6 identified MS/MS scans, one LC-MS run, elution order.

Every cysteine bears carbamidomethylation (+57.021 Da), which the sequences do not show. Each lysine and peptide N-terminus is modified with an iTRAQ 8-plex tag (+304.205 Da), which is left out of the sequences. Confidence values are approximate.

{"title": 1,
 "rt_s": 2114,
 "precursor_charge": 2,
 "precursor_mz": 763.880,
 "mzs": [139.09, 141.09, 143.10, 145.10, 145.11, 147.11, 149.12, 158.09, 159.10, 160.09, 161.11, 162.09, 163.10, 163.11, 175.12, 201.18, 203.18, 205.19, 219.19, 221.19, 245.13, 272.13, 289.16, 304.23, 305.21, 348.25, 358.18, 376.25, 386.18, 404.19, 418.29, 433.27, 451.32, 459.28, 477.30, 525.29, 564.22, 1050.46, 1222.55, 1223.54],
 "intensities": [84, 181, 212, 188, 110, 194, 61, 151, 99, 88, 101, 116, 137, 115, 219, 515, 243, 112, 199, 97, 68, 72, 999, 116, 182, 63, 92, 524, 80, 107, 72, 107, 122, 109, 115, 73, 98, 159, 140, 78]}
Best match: ATPFIECN(deam)GGR (99%)
Modifications: deamidation on N8 | Share of listed intensity explained: 41% | Precursor neutral mass: 1525.745 Da
Assigned peaks: 289.16 -> y3, 376.25 -> b1, 175.12 -> y1, 1050.46 -> y9, 158.09 -> y1-NH3, 477.30 -> b2, 459.28 -> b2-H2O, 404.19 -> y4, 564.22 -> y5, 386.18 -> y4-H2O, 272.13 -> y3-NH3, 348.25 -> a1

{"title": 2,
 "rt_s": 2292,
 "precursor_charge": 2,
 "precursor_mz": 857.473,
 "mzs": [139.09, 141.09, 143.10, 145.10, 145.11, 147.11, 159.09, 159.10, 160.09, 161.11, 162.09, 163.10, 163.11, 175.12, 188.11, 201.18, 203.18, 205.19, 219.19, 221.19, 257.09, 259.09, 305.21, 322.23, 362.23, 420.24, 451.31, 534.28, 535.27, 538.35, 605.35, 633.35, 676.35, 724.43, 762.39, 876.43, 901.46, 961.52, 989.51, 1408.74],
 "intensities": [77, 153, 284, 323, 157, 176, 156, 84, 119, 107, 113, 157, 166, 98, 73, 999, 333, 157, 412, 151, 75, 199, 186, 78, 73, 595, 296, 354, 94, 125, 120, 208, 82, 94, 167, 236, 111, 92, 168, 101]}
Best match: DNVEGGIWSK selected as M+1 (99%)
Modifications: only the fixed ones | Share of listed intensity explained: 36% | Precursor neutral mass: 1712.931 Da (M+1 peak)
Assigned peaks: 420.24 -> b1, 534.28 -> b2, 451.31 -> y1, 876.43 -> b6, 633.35 -> b3, 305.21 -> whole tag, 989.51 -> b7, 762.39 -> b4, 159.09 -> W immonium, 538.35 -> y2, 605.35 -> a3, 724.43 -> y3, 961.52 -> a7

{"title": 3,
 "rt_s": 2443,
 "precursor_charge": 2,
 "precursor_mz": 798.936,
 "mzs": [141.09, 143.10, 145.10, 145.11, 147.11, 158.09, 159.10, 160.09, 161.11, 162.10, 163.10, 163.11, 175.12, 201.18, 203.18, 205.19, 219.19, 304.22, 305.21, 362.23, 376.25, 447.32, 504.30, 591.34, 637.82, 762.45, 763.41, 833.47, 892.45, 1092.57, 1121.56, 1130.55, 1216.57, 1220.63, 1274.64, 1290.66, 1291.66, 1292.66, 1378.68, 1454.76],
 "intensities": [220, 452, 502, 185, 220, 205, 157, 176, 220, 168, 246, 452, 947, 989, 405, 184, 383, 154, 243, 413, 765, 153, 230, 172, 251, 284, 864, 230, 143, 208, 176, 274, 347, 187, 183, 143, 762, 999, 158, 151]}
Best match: AQSLEPYGTGLR selected as M+1 (99%)
Modifications: only the fixed ones | Share of listed intensity explained: 45% | Precursor neutral mass: 1595.857 Da (M+1 peak)
Assigned peaks: 1292.66 -> b10-NH3 13C, 175.12 -> y1, 763.41 -> y7, 376.25 -> b1, 1291.66 -> b10-NH3, 305.21 -> whole tag, 833.47 -> b5, 504.30 -> b2, 1092.57 -> y10, 158.09 -> y1-NH3, 1220.63 -> y11, 591.34 -> b3, 1290.66 -> b10-H2O, 892.45 -> y8

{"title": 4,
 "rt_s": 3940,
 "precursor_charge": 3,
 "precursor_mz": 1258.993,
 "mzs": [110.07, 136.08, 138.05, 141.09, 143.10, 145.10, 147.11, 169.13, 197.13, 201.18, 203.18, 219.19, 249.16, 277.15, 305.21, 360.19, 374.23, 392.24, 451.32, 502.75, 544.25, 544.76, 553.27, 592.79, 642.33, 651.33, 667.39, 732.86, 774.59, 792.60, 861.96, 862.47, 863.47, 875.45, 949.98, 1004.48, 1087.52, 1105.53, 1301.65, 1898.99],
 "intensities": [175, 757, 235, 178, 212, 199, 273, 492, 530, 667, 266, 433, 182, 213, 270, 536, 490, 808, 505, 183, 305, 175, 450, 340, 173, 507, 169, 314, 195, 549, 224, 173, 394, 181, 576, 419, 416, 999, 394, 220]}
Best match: SPEEGAETPVYLALLPPDAEGPHGQFVSEK selected as M+2 (90%)
Modifications: only the fixed ones | Share of listed intensity explained: 42% | Precursor neutral mass: 3773.957 Da (M+2 peak)
Assigned peaks: 1105.53 -> b8, 392.24 -> b1, 136.08 -> Y immonium, 949.98 -> y15++, 360.19 -> PVY internal, 451.32 -> y1, 1004.48 -> b7, 1087.52 -> b8-H2O, 1301.65 -> b10, 305.21 -> whole tag, 875.45 -> b6, 110.07 -> H immonium, 667.39 -> y3

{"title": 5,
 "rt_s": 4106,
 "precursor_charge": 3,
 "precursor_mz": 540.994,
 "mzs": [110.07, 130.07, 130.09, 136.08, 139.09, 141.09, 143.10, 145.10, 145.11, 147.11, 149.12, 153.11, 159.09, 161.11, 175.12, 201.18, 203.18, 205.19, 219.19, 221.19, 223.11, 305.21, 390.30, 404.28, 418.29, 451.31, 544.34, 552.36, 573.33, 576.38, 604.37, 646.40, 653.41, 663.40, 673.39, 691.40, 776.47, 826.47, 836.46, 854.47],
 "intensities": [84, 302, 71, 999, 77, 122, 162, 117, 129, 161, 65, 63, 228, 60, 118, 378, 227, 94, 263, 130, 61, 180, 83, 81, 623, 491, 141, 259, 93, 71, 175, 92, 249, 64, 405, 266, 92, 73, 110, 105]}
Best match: LWSYLTTK selected as M+1 (99%)
Modifications: only the fixed ones | Share of listed intensity explained: 58% | Precursor neutral mass: 1619.960 Da (M+1 peak)
Assigned peaks: 136.08 -> Y immonium, 418.29 -> b1, 451.31 -> y1, 673.39 -> b3-H2O, 691.40 -> b3, 552.36 -> y2, 653.41 -> y3, 159.09 -> W immonium, 305.21 -> whole tag, 604.37 -> b2, 836.46 -> b4-H2O, 854.47 -> b4, 390.30 -> a1, 826.47 -> a4, 576.38 -> a2, 663.40 -> a3

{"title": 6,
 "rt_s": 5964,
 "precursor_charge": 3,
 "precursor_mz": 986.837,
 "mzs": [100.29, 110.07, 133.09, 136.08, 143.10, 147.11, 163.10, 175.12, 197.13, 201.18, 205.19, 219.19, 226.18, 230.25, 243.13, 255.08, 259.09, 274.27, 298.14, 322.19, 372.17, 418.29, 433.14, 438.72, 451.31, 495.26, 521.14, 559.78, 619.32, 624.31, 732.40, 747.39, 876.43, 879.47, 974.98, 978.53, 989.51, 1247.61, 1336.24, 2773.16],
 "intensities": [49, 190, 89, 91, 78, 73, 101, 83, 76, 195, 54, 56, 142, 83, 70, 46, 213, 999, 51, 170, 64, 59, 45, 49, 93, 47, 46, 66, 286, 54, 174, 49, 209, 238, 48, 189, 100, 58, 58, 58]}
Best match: GADQAELEEIAFDSSLVFIPAEFR (90%)
Modifications: only the fixed ones | Share of listed intensity explained: 34% | Precursor neutral mass: 2957.489 Da
Assigned peaks: 619.32 -> y5, 879.47 -> y7, 876.43 -> b6, 978.53 -> y8, 732.40 -> y6, 322.19 -> y2, 989.51 -> b7, 175.12 -> y1, 372.17 -> ELE internal, 1247.61 -> b9, 298.14 -> PAE internal, 747.39 -> b5

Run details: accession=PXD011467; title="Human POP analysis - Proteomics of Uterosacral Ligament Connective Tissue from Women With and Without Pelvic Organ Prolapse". Sample origin: Homo sapiens. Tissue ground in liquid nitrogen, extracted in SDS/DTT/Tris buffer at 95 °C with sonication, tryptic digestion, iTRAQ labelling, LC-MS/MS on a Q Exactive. Experimental condition: material: uterosacral ligament connective tissue. The protease here was trypsin. The peptides were measured on Q Exactive.